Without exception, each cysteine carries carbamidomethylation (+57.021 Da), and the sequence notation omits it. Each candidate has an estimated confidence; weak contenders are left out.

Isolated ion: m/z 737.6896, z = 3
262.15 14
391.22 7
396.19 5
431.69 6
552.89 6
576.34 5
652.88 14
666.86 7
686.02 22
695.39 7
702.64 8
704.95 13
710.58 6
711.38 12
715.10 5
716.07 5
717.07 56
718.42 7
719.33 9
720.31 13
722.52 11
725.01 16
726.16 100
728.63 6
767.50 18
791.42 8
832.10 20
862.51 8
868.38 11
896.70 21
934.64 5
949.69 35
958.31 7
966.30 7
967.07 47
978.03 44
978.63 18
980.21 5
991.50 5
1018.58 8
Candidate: unidentified

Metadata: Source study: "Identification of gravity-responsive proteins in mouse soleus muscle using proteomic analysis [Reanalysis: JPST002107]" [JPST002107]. The sample analysed here came from Mus musculus. Protease used: trypsin. The instrument in this experiment was LTQ Orbitrap Elite; ions were fragmented by CID. Fragment tolerance: 0.5 m/z.